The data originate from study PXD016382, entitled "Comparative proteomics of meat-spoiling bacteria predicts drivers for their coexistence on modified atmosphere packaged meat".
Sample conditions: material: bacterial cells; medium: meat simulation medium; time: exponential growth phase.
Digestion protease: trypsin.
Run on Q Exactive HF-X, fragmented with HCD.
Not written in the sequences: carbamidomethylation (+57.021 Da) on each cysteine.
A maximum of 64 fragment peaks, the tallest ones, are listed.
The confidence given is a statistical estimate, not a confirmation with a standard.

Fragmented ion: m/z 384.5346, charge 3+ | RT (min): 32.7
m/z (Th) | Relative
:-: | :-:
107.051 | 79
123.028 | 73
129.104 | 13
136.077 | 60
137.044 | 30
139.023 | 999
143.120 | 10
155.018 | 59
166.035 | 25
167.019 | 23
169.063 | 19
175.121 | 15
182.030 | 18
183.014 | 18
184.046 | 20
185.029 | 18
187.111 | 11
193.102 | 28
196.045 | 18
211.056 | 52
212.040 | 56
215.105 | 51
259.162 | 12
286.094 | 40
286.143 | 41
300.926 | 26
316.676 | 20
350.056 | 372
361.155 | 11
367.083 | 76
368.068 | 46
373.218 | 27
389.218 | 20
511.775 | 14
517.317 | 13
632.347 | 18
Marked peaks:
- y_1, 175.12
- y_3, 389.22
- y_4, 517.32
- y_4++, 259.16
- y_5, 632.35
- y_5++, 316.68
- y_6++, 373.22
- y_9++, 511.78
- b_2-H2O, 169.06
- Y immonium, 136.08
Assignment: EGGYLDKVDR (confidence 90%)
Molecular formula: C49H78N14O18 | Calculated monoisotopic mass: 1150.5619 Da | Error: +17.4 ppm | Bond coverage: 6 of 9 | Protein match: SDR family oxidoreductase (RAK27_05815, A0AAW9K353) | Measured neutral mass: 1150.582 Da